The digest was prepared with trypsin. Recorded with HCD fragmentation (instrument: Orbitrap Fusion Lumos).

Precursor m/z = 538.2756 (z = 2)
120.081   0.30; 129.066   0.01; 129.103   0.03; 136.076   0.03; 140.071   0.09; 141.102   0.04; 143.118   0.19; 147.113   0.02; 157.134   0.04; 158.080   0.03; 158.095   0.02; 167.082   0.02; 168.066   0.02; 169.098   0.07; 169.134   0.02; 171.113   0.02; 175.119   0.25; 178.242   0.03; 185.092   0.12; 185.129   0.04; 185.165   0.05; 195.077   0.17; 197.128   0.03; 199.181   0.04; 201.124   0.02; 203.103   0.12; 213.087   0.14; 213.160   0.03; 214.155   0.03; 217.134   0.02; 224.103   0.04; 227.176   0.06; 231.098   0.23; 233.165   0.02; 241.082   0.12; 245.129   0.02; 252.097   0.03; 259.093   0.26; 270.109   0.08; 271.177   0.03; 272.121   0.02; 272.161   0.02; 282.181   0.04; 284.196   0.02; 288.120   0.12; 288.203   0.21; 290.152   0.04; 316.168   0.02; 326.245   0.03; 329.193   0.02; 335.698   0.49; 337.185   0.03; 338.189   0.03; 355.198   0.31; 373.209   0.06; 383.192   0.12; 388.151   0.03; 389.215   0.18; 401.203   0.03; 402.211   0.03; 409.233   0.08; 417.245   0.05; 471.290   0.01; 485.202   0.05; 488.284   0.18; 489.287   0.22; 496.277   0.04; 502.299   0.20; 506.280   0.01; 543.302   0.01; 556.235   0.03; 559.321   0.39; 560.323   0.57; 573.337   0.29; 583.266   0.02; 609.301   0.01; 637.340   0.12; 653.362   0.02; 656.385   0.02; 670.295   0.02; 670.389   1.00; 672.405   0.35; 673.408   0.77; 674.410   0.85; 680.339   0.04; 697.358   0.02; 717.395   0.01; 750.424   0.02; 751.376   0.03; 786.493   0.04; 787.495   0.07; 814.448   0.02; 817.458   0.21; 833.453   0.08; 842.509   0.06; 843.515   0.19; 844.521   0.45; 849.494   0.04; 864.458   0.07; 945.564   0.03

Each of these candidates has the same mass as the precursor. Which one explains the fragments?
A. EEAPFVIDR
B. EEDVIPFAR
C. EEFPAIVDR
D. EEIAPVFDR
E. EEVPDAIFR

EEFPAIVDR, option C. Matched b and y ion counts: 5 for A, 4 for B, 9 for C, 4 for D and 4 for E.

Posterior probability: 99%
Peak annotations: y1 +R = 175.119, y3 +VD = 389.215, y4 +I = 502.299, y5 +A = 573.337, y6 +P = 670.389, y6²⁺ = 335.698, y7 +F = 817.458, y7²⁺ = 409.233, b2 +EE = 259.093, y1-NH3 = 158.095, y6-NH3 = 653.362, b2-H2O = 241.082, b3-H2O = 388.151, b4-H2O = 485.202, b5-H2O = 556.235, a2 = 231.098, int. PAI = 282.181, int. AIV = 284.196, int. FPA = 316.168, int. PAIVD = 496.277, imm. F = 120.081
Another precursor seems to contribute: ETGILAAELR (2+), giving b3 = 288.120, y2 = 288.203, b4 = 401.203, y3 = 417.245, y4 = 488.284, y5 = 559.321, y6 = 672.405, y8 = 842.509